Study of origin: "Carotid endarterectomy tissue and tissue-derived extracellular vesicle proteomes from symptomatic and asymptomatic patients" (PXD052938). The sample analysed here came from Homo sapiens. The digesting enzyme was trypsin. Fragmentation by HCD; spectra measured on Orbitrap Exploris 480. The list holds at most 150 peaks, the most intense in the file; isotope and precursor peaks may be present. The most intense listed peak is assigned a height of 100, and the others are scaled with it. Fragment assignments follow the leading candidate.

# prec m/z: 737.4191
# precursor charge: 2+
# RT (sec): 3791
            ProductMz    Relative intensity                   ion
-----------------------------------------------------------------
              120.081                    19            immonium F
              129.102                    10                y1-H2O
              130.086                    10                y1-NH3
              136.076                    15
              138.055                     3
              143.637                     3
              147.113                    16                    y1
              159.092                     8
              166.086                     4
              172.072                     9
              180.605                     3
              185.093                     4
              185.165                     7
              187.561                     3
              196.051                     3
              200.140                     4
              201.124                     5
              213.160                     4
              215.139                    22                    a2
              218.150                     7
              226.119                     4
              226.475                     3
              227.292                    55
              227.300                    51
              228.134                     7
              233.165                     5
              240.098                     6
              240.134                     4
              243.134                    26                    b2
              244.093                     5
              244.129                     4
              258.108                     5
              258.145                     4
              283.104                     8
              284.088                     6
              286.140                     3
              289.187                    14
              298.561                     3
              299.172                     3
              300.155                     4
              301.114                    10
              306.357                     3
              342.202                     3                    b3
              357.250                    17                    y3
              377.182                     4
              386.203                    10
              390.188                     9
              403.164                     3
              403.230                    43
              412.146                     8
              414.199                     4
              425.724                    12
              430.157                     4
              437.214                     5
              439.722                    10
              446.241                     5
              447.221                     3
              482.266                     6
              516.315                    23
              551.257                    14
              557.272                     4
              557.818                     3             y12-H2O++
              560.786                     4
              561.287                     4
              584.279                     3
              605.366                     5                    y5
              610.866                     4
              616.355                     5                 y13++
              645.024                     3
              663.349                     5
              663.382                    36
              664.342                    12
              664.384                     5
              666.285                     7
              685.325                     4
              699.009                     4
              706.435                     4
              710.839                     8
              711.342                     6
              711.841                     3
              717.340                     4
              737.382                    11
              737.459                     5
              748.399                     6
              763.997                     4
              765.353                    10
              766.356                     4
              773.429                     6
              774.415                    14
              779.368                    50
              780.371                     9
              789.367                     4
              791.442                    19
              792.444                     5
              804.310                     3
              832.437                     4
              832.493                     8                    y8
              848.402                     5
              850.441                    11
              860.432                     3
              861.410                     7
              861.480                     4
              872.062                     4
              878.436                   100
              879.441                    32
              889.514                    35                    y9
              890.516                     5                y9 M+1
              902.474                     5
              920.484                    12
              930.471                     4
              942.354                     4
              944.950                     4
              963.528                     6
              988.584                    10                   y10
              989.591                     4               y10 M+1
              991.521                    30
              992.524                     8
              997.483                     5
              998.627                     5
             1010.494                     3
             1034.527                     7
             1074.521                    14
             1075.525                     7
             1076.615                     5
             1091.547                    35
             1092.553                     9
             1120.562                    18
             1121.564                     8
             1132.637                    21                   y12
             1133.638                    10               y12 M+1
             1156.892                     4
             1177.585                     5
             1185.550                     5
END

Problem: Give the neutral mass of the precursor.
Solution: Computed: 1472.824 Da. Method: (m/z − 1.00728) × 2.

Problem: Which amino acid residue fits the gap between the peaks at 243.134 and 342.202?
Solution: Delta = 99.068; match: valine (V) (residue mass 99.068).

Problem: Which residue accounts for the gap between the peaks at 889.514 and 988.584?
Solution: Difference 99.070, in line with valine (V) (residue mass 99.068).

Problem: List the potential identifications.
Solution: ELVGSVGGAVTFPLK (firm)

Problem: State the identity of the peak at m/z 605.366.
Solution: The m/z 605.366 peak is y5, meaning the last 5 residues (TFPLK), charge 1+.

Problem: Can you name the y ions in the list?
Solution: y1, y3, y5, y8, y9, y10, y12 and y13.

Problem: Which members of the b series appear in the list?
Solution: b2 and b3.